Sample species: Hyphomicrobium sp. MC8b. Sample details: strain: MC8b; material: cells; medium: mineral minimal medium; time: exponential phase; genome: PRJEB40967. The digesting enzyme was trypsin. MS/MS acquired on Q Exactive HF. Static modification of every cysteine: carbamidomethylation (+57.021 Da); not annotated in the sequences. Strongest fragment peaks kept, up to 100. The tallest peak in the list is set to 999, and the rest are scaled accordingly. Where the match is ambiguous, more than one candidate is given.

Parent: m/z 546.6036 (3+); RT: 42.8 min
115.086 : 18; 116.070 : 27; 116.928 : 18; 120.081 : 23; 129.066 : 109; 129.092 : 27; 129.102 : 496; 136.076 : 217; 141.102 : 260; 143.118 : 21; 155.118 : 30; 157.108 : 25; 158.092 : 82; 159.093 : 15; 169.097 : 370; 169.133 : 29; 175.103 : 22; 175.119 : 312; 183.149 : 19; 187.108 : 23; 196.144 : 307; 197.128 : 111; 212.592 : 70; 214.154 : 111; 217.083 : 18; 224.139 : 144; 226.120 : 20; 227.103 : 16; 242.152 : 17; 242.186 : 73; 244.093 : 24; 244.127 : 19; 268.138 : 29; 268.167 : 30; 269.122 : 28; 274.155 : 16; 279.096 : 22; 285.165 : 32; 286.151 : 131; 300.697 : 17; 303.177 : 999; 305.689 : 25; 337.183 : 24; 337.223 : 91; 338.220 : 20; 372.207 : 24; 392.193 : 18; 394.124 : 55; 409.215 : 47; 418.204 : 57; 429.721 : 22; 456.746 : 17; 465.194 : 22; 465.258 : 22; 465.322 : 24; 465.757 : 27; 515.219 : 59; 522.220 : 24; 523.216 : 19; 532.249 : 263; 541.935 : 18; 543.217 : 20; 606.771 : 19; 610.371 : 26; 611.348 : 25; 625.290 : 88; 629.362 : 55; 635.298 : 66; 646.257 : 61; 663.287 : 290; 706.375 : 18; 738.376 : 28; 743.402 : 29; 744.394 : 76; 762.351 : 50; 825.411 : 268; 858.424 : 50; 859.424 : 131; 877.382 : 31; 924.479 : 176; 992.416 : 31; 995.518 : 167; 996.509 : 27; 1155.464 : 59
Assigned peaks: 175.12 y1+; 303.18 y2+; 418.20 y3+; 532.25 y4+; 663.29 y5+; 762.35 y6+; 877.38 y7+; 992.42 y8+; 1155.46 y9+; 242.15 b2+; 157.11 y1-H2O+; 158.09 y1-NH3+; 285.17 y2-H2O+; 286.15 y2-NH3+; 515.22 y4-NH3+; 646.26 y5-NH3+; 224.14 b2-H2O+; 337.22 b3-H2O+; 465.32 b4-H2O+; 629.36 b5-NH3+; 743.40 b6-H2O+; 744.39 b6-NH3+; 372.21 b6-H2O++; 858.42 b7-H2O+; 859.42 b7-NH3+; 429.72 b7-H2O++; 214.15 a2+; 242.19 int. LK; 244.09 int. DQ; 279.10 int. YD; 394.12 int. YDD; 522.22 int. KYDD; 136.08 imm. Y
Best candidate: QILKYDDVMNDQR (99%)
Modified residues: none
Calculated mass: 1636.7879 Da
Explained intensity: 52%
Bonds covered: 10 of 12
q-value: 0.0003
Order not shown by the fragments: Q1-I2, L3-K4